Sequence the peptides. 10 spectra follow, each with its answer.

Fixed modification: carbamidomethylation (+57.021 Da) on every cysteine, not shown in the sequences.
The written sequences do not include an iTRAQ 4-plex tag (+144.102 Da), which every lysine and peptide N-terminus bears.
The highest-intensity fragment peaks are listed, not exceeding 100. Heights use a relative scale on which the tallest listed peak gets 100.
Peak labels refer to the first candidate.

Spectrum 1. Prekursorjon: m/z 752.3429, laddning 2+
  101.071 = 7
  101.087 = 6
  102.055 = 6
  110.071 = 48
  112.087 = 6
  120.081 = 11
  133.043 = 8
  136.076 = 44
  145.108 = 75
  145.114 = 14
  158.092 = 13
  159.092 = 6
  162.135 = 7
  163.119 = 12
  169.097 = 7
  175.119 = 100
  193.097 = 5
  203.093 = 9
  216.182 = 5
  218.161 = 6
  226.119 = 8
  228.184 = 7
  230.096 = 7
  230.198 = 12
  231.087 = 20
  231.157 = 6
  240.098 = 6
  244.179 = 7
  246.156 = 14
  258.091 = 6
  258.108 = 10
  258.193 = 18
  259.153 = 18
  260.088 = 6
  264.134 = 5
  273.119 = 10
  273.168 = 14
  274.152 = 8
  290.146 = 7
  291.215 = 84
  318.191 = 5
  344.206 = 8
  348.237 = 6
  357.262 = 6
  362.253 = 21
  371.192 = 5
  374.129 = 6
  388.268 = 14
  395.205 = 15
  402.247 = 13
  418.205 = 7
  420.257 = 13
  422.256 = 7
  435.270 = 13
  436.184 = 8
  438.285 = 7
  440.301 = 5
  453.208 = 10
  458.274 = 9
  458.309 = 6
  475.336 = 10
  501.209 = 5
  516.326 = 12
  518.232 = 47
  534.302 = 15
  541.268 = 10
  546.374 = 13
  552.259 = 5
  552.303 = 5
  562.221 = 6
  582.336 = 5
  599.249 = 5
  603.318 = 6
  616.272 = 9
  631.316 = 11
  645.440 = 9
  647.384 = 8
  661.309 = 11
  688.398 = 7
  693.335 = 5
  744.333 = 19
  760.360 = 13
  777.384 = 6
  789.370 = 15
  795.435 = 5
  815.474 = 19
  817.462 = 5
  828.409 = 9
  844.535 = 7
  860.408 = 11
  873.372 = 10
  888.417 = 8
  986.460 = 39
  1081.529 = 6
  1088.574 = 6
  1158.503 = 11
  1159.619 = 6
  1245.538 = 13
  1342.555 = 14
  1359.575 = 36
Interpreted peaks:
- 175.119: y1 +R
- 290.146: y2 +D
- 453.208: y3 +Y
- 616.272: y4 +Y
- 744.333: y5 +Q
- 873.372: y6 +E
- 986.460: y7 +L
- 1158.503: y9 +GD
- 1245.538: y10 +S
- 259.153: b1 +N
- 518.232: b4 +SGD
- 631.316: b5 +L
- 760.360: b6 +E
- 888.417: b7 +Q
- 158.092: y1-NH3
- 273.119: y2-NH3
- 436.184: y3-NH3
- 599.249: y4-NH3
- 501.209: b4-NH3
- 231.157: a1
- 318.191: a2
- 603.318: a5
- 260.088: int. SGD
- 371.192: int. LEQ
- 101.071: immonium Q
- 102.055: immonium E
- 112.087: immonium R-NH3
- 136.076: immonium Y
- 145.108: intact tag
Possible peptides:
1) NSGDLEQYYDR: almost certain
Intensity explained: 40%; Protein's organism: Mus musculus; Precursor neutral mass: 1502.671 Da

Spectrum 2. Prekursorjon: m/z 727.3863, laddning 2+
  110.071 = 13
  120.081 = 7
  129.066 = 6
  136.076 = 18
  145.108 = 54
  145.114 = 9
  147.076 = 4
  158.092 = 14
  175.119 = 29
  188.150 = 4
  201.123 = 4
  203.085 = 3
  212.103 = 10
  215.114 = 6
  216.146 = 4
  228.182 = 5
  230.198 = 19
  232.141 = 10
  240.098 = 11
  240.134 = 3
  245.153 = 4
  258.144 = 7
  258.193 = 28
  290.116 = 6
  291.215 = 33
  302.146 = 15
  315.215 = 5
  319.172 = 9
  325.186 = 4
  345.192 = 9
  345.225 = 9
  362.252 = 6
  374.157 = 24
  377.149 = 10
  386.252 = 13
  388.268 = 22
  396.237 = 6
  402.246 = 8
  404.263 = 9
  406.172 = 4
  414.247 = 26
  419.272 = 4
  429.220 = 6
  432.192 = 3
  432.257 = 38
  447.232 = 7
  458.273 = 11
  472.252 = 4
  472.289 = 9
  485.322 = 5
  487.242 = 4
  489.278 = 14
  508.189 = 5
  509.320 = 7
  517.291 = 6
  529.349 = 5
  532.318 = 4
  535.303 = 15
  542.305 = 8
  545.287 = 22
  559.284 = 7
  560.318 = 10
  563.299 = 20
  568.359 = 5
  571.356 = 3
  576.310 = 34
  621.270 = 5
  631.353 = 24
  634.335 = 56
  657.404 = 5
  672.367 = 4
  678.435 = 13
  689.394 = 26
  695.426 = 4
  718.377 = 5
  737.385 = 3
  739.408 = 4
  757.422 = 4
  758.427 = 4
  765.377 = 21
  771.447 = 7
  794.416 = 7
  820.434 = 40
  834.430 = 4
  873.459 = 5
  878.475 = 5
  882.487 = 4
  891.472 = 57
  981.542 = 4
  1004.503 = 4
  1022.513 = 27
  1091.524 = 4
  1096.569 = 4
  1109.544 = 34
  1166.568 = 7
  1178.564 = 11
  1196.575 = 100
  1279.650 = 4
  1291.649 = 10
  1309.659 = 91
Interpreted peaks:
- 175.119: y1 +R
- 232.141: y2 +G
- 319.172: y3 +S
- 489.278: y5 +GL
- 576.310: y6 +S
- 689.394: y7 +I
- 820.434: y8 +M
- 891.472: y9 +A
- 1109.544: y11 +SM
- 1196.575: y12 +S
- 258.193: b1 +L
- 345.225: b2 +S
- 432.257: b3 +S
- 563.299: b4 +M
- 634.335: b5 +A
- 765.377: b6 +M
- 1022.513: b9 +ISG
- 1279.650: b12 +LSG
- 158.092: y1-NH3
- 215.114: y2-NH3
- 302.146: y3-NH3
- 472.252: y5-NH3
- 559.284: y6-NH3
- 672.367: y7-NH3
- 873.459: y9-H2O
- 1091.524: y11-H2O
- 1178.564: y12-H2O
- 414.247: b3-H2O
- 545.287: b4-H2O
- 1004.503: b9-H2O
- 230.198: a1
- 404.263: a3
- 535.303: a4
- 737.385: a6
- 718.377: parent-H2O++
- 201.123: int. IS
- 203.085: int. MA
- 240.134: int. ISG-H2O
- 258.144: int. ISG
- 290.116: int. SMA
- 377.149: int. SSMA
- 145.108: intact tag
Possible peptides:
1) LSSMAMISGLSGR: almost certain
Intensity explained: 60%; Protein's organism: Mus musculus; Precursor neutral mass: 1452.758 Da

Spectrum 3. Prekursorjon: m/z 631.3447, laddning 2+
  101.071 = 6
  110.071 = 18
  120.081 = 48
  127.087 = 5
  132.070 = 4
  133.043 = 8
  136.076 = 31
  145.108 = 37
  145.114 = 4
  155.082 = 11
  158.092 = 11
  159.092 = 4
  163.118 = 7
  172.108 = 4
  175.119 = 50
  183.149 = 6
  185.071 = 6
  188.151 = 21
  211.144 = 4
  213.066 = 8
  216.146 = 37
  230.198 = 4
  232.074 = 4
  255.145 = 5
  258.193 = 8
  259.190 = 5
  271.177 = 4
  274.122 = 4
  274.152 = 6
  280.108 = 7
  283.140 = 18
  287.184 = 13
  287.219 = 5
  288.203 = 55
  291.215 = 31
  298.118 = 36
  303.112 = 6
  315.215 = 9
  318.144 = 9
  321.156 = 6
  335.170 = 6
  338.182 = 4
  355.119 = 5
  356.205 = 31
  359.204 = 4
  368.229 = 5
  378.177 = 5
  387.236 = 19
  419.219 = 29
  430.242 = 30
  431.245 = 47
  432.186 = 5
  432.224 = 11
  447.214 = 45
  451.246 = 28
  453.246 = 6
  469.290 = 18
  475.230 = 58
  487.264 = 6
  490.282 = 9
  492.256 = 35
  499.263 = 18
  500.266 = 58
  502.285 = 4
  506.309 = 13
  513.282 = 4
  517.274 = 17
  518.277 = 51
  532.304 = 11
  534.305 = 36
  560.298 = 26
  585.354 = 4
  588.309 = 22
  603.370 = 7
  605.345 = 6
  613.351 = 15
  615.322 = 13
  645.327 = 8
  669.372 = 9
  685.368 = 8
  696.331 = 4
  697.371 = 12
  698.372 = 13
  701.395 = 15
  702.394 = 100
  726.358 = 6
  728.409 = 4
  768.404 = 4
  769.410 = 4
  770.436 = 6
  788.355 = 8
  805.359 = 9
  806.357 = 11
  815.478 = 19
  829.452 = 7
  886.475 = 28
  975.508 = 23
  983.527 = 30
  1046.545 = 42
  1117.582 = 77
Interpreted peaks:
- 175.119: y1 +R
- 338.182: y2 +Y
- 492.256: y4 +PG
- 605.345: y5 +L
- 702.394: y6 +P
- 815.478: y7 +L
- 975.508: y8 +C
- 1046.545: y9 +A
- 216.146: b1 +A
- 287.184: b2 +A
- 447.214: b3 +C
- 560.298: b4 +L
- 770.436: b6 +PL
- 158.092: y1-NH3
- 321.156: y2-NH3
- 378.177: y3-NH3
- 475.230: y4-NH3
- 588.309: y5-NH3
- 685.368: y6-NH3
- 188.151: a1
- 259.190: a2
- 419.219: a3
- 532.304: a4
- 318.144: int. PGY
- 133.043: immonium C(cam)
- 136.076: immonium Y
- 145.108: intact tag
Possible peptides:
1) AACLPLPGYR: almost certain
Intensity explained: 39%; Protein's organism: Mus musculus; Precursor neutral mass: 1260.675 Da

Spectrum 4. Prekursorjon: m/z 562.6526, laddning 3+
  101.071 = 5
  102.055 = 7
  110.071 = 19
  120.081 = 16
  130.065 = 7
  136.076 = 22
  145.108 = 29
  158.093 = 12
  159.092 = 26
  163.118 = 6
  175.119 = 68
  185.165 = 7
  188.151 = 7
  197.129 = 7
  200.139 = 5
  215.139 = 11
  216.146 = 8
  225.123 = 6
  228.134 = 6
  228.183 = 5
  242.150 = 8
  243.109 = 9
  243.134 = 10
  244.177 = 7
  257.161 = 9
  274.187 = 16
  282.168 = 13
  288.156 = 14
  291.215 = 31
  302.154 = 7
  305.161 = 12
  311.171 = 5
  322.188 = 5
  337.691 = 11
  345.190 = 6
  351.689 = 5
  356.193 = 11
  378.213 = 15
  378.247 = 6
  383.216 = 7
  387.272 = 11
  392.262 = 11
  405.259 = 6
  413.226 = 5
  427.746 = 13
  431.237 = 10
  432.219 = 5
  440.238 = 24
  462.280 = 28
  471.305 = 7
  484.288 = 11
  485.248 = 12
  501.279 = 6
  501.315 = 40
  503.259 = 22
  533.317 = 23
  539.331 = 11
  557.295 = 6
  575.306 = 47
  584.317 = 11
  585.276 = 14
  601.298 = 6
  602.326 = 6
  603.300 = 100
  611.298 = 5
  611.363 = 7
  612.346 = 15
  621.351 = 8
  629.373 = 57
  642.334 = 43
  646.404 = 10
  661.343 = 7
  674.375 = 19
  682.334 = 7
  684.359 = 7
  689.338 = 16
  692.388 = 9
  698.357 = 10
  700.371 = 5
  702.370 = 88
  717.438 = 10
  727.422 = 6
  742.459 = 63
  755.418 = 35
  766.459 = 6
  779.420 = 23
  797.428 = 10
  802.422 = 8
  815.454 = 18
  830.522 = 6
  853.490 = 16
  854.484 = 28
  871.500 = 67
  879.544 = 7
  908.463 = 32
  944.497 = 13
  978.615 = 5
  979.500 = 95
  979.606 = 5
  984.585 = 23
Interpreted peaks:
- 175.119: y1 +R
- 274.187: y2 +V
- 387.272: y3 +I
- 501.315: y4 +N
- 629.373: y5 +Q
- 742.459: y6 +L
- 871.500: y7 +E
- 984.585: y8 +I
- 282.168: b1 +H
- 383.216: b2 +T
- 440.238: b3 +G
- 603.300: b4 +Y
- 302.154: b4++
- 702.370: b5 +V
- 351.689: b5++
- 815.454: b6 +I
- 944.497: b7 +E
- 158.093: y1-NH3
- 257.161: y2-NH3
- 484.288: y4-NH3
- 612.346: y5-NH3
- 853.490: y7-H2O
- 684.359: b5-H2O
- 584.317: b9-H2O++
- 575.306: a4
- 674.375: a5
- 200.139: int. NI-CO
- 215.139: int. IE-CO
- 225.123: int. IE-H2O
- 228.134: int. NI
- 242.150: int. LQ
- 243.109: int. QN
- 243.134: int. IE
- 356.193: int. LQN
- 101.071: immonium Q
- 102.055: immonium E
- 110.071: immonium H
- 136.076: immonium Y
- 145.108: intact tag
Possible peptides:
1) HTGYVIELQNIVR: almost certain
Intensity explained: 53%; Protein's organism: Mus musculus; Precursor neutral mass: 1684.936 Da

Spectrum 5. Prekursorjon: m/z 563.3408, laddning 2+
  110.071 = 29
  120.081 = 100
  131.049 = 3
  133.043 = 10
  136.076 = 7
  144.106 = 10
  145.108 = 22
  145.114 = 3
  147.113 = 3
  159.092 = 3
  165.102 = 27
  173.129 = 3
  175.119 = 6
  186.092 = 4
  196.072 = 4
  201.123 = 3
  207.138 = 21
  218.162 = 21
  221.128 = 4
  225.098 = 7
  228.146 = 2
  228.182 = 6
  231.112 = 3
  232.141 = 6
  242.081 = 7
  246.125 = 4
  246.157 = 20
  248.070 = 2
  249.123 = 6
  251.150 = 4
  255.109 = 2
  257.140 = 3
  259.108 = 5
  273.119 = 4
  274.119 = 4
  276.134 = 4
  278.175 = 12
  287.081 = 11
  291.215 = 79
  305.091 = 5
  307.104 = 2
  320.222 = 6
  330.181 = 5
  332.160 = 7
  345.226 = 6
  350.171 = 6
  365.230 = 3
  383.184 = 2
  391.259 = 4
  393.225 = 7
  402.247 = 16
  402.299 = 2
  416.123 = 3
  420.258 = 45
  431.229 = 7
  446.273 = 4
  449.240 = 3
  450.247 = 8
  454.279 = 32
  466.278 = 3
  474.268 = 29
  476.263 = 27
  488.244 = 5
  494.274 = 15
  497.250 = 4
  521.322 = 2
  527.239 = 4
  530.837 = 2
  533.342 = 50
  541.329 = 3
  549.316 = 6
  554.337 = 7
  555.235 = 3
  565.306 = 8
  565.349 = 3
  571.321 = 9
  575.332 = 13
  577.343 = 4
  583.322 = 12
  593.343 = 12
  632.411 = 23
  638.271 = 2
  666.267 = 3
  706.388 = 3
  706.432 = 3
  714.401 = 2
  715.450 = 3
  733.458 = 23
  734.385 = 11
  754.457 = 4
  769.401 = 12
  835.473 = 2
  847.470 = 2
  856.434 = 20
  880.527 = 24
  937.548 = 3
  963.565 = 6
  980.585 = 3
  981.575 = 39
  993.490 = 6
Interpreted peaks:
- 291.215: y1 +K
- 420.258: y2 +E
- 533.342: y3 +I
- 632.411: y4 +V
- 733.458: y5 +T
- 880.527: y6 +F
- 246.157: b1 +T
- 393.225: b2 +F
- 494.274: b3 +T
- 593.343: b4 +V
- 706.432: b5 +I
- 835.473: b6 +E
- 402.247: y2-H2O
- 715.450: y5-H2O
- 476.263: b3-H2O
- 575.332: b4-H2O
- 218.162: a1
- 365.230: a2
- 466.278: a3
- 565.349: a4
- 554.337: parent-H2O++
- 173.129: int. TV-CO
- 201.123: int. TV
- 221.128: int. FT-CO
- 231.112: int. FT-H2O
- 249.123: int. FT
- 120.081: immonium F
- 145.108: intact tag
Possible peptides:
1) TFTVIEK: almost certain
Intensity explained: 51%; Protein's organism: Mus musculus; Precursor neutral mass: 1124.667 Da

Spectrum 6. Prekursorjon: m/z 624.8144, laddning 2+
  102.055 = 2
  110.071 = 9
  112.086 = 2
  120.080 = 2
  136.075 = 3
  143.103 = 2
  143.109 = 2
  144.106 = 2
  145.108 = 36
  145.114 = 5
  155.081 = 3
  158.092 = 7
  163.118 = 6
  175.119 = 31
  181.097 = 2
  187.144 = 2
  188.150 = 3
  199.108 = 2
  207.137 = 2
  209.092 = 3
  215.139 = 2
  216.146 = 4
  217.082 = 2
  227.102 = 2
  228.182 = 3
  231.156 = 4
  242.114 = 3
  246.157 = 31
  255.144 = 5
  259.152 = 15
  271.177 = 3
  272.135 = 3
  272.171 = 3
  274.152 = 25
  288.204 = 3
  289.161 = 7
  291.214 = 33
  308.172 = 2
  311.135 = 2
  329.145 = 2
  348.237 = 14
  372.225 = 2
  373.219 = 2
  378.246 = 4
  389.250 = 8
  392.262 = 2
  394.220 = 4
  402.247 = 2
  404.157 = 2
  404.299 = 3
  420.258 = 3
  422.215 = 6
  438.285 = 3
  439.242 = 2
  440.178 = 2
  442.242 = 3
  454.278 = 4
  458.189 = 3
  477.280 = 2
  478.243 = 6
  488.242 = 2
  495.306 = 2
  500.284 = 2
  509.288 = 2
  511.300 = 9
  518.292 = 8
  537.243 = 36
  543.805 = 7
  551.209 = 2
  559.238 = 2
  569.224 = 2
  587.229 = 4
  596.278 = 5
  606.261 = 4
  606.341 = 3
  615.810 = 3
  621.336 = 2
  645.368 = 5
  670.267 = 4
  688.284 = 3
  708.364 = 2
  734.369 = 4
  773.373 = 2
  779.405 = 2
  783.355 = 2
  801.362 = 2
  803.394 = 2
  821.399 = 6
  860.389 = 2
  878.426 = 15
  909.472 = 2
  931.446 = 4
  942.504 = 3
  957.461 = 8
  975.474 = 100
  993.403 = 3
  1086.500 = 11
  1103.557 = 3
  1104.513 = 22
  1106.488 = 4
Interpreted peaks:
- 175.119: y1 +R
- 288.204: y2 +L
- 389.250: y3 +T
- 518.292: y4 +E
- 734.369: y6 +SE
- 821.399: y7 +S
- 878.426: y8 +G
- 975.474: y9 +P
- 488.242: y9++
- 274.152: b1 +E
- 158.092: y1-NH3
- 271.177: y2-NH3
- 372.225: y3-NH3
- 500.284: y4-H2O
- 803.394: y7-H2O
- 957.461: y9-H2O
- 246.157: a1
- 615.810: parent-H2O++
- 242.114: int. PGS
- 329.145: int. PGSS
- 458.189: int. PGSSE
- 587.229: int. PGSSEE
- 102.055: immonium E
- 112.086: immonium R-NH3
- 145.108: intact tag
Possible peptides:
1) EPGSSEETLR: almost certain
Intensity explained: 47%; Protein's organism: Mus musculus; Precursor neutral mass: 1247.614 Da

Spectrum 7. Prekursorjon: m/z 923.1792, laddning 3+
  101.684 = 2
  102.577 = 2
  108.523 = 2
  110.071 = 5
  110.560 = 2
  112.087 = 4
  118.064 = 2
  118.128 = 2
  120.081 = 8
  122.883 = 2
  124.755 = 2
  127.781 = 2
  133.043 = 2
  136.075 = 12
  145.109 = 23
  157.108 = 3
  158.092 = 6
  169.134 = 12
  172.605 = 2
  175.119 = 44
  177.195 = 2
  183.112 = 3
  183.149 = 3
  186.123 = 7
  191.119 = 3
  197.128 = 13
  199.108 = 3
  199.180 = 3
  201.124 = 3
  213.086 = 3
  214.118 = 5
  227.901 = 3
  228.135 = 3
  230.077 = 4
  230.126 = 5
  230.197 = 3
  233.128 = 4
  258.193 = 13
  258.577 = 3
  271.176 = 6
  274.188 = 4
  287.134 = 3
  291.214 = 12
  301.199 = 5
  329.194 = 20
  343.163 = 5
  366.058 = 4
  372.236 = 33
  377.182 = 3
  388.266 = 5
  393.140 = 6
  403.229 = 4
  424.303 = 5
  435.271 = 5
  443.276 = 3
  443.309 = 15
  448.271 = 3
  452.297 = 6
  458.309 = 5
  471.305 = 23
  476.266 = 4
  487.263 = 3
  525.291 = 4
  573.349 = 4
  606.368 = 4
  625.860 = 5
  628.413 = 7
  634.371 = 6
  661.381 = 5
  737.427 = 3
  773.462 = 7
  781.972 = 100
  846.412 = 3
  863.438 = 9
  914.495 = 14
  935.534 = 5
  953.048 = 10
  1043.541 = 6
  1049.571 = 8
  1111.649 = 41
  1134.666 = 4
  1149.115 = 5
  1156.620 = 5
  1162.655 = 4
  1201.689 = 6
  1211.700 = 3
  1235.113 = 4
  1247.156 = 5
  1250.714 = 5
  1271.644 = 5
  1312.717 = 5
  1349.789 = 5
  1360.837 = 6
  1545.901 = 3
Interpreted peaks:
- 175.119: y1 +R
- 628.413: y5
- 1111.649: y10
- 781.972: y14++
- 953.048: y17++ +LND
- 1149.115: y20++ +YND
- 258.193: b1 +I
- 372.236: b2 +N
- 471.305: b3 +V
- 634.371: b4 +Y
- 863.438: b6 +ND
- 157.108: y1-H2O
- 158.092: y1-NH3
- 271.176: y2-NH3
- 1250.714: y11-NH3
- 625.860: y11-NH3++
- 1349.789: y12-NH3
- 1545.901: y14-NH3
- 773.462: y14-NH3++
- 1247.156: y22-NH3++
- 846.412: b6-NH3
- 230.197: a1
- 443.309: a3
- 169.134: int. PV-CO
- 186.123: int. NV-CO
- 197.128: int. PV
- 213.086: int. DP
- 214.118: int. NV
- 228.135: int. LN
- 230.077: int. ND
- 343.163: int. NDL
- 377.182: int. NVY
- 393.140: int. YND
- 452.297: int. PVVR
- 112.087: immonium R-NH3
- 136.075: immonium Y
- 145.109: intact tag
Possible peptides:
1) INVYNDLNDPVVRPLGSENLLLR: highly likely
Intensity explained: 65%; Precursor neutral mass: 2766.516 Da

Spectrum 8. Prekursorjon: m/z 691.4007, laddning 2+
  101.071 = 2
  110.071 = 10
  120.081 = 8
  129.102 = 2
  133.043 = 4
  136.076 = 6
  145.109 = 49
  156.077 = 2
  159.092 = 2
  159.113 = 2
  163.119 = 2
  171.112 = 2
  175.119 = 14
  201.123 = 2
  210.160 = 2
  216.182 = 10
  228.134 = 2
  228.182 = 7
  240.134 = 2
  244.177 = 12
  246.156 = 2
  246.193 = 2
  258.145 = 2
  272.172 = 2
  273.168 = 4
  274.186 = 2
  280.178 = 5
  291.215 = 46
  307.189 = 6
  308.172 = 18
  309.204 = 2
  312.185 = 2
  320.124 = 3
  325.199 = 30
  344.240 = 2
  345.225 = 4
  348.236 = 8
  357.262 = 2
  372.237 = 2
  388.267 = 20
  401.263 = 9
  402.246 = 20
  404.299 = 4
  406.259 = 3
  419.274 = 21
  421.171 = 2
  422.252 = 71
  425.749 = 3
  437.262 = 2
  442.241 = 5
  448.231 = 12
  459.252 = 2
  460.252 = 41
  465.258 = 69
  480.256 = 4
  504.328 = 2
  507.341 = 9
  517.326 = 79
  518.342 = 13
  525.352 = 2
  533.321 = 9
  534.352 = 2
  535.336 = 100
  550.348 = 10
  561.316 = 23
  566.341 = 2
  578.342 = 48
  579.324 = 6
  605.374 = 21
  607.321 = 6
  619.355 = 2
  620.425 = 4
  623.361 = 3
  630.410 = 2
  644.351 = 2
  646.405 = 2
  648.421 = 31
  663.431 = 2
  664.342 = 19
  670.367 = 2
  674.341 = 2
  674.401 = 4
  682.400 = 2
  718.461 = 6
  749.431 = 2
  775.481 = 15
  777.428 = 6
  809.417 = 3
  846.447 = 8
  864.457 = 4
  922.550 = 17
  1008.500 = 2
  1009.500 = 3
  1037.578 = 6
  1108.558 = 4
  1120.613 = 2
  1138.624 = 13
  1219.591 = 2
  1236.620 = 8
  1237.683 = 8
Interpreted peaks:
- 291.215: y1 +K
- 419.274: y2 +Q
- 518.342: y3 +V
- 605.374: y4 +S
- 718.461: y5 +L
- 775.481: y6 +G
- 922.550: y7 +F
- 1037.578: y8 +D
- 1138.624: y9 +T
- 244.177: b1 +V
- 345.225: b2 +T
- 460.252: b3 +D
- 607.321: b4 +F
- 664.342: b5 +G
- 777.428: b6 +L
- 864.457: b7 +S
- 274.186: y1-NH3
- 401.263: y2-H2O
- 402.246: y2-NH3
- 1120.613: y9-H2O
- 442.241: b3-H2O
- 846.447: b7-H2O
- 216.182: a1
- 579.324: a4
- 749.431: a6
- 682.400: parent-H2O++
- 240.134: int. GLS-H2O
- 258.145: int. GLS
- 320.124: int. DFG
- 421.171: int. TDFG
- 101.071: immonium Q
- 120.081: immonium F
- 145.109: intact tag
Possible peptides:
1) VTDFGLSVQK: almost certain
Intensity explained: 35%; Protein's organism: Mus musculus; Precursor neutral mass: 1380.787 Da

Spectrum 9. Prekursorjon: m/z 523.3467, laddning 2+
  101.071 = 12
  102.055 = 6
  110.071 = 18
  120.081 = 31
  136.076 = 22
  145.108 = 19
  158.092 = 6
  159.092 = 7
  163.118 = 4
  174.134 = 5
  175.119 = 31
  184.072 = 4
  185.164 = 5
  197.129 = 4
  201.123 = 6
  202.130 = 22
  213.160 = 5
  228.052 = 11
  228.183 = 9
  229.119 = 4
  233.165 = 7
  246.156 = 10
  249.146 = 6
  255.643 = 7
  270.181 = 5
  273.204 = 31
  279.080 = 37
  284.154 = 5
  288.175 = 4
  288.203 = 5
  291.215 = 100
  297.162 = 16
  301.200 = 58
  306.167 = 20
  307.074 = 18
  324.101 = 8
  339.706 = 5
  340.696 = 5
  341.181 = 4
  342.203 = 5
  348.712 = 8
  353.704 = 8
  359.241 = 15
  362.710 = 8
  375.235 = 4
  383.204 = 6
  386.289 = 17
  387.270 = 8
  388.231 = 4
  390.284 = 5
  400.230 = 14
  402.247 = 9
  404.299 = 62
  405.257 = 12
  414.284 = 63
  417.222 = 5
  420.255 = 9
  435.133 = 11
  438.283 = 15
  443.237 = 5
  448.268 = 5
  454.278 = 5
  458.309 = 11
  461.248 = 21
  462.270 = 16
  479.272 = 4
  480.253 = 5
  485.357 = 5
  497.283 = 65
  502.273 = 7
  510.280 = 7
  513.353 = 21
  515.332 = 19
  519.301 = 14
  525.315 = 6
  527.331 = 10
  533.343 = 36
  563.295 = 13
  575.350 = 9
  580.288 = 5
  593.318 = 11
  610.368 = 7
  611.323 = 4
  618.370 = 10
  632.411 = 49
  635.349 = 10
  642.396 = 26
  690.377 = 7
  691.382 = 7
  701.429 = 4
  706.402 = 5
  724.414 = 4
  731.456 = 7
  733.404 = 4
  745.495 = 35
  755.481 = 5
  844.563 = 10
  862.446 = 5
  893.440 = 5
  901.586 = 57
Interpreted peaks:
- 291.215: y1 +K
- 404.299: y2 +L
- 533.343: y3 +E
- 632.411: y4 +V
- 745.495: y5 +L
- 844.563: y6 +V
- 202.130: b1 +G
- 301.200: b2 +V
- 414.284: b3 +L
- 513.353: b4 +V
- 642.396: b5 +E
- 755.481: b6 +L
- 387.270: y2-NH3
- 515.332: y3-H2O
- 174.134: a1
- 273.204: a2
- 386.289: a3
- 485.357: a4
- 342.203: int. LVE
- 102.055: immonium E
- 145.108: intact tag
Possible peptides:
1) GVLVELK: almost certain
Intensity explained: 42%; Protein's organism: Mus musculus; Precursor neutral mass: 1044.679 Da

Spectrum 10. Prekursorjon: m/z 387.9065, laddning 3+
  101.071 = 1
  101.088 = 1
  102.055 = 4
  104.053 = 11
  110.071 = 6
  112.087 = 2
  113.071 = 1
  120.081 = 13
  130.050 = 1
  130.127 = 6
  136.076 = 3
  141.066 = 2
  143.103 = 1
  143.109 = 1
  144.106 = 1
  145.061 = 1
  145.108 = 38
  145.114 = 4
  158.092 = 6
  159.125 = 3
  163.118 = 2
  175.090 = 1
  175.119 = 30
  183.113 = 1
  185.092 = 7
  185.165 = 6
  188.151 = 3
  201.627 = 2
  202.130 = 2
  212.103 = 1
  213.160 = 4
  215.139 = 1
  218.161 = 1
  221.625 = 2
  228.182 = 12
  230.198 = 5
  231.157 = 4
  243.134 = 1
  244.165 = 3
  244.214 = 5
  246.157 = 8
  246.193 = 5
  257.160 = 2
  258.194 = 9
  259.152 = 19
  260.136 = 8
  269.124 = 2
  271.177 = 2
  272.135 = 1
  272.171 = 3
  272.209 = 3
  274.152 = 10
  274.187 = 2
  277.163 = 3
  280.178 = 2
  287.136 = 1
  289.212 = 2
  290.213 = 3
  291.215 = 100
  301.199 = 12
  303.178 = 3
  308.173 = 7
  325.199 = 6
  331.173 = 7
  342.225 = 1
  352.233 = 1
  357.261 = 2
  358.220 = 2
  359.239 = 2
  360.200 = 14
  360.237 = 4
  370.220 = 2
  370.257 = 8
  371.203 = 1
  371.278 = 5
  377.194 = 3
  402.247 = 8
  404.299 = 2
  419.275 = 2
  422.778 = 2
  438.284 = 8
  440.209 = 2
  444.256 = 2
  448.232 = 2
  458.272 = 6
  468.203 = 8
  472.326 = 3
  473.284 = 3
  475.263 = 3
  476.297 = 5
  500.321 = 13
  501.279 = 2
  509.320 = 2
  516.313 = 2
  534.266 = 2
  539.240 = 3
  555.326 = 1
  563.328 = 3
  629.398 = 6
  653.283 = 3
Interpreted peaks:
- 291.215: y1 +K
- 419.275: y2 +Q
- 476.297: y3 +G
- 563.328: y4 +S
- 258.194: b1 +I
- 371.278: b2 +I
- 500.321: b3 +E
- 274.187: y1-NH3
- 402.247: y2-NH3
- 201.627: y2-NH3++
- 444.256: y7-NH3++
- 230.198: a1
- 472.326: a3
- 101.071: immonium Q
- 102.055: immonium E
- 145.108: intact tag
Possible peptides:
1) IIEVSGQK: almost certain
Intensity explained: 36%; Protein's organism: Mus musculus; Precursor neutral mass: 1160.698 Da

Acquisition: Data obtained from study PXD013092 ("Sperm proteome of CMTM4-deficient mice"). The sample comes from Mus musculus. Recorded for this sample: material: sperm; itraq mix: Cmtm4 knockout and wild type. Enzyme: trypsin. The mass spectrometer was Q Exactive.